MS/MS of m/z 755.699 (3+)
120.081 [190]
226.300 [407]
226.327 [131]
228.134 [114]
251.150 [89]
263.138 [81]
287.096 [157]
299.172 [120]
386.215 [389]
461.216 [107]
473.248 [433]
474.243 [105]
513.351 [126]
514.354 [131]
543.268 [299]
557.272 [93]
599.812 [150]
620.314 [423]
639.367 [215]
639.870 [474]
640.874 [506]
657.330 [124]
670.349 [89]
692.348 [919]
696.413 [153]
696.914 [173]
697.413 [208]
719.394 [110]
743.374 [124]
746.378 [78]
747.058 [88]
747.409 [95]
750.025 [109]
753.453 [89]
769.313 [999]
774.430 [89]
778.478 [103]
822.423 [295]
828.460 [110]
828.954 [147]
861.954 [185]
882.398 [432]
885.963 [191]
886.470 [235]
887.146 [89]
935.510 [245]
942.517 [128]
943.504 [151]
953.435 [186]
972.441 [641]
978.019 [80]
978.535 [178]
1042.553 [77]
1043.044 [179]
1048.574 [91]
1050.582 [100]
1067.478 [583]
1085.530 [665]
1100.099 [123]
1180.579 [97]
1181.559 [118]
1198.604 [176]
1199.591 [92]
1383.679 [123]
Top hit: HLYTLDGGDIINALC[Methylthio]FSPNR (0.99)
Formula: C99H153N27O30S2
Monoisotopic mass: 2264.0718 Da
Intensity explained: 51%
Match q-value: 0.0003
From protein: Small ribosomal subunit protein RACK1 (RACK1, P63244)
Residues: 226-245
Protein's organism: Homo sapiens
Fragment matches: y6 769.313, b13++ 692.348, b10 1085.530, b9 972.441, y9 1067.478, y4 473.248, y7 882.398, y5 620.314, y3 386.215, b10++ 543.268, immonium F 120.081, y8 953.435, b11 1198.604, b11++ 599.812, b6 743.374, b13 1383.679, internal-INA 299.172, internal-IN 228.134, p-NH3+++ 750.025, b2 251.150

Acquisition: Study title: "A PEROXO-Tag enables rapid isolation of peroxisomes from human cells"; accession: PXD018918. The sample analysed here came from Homo sapiens. Cleaved with trypsin. The measurements were made on Q Exactive HF-X.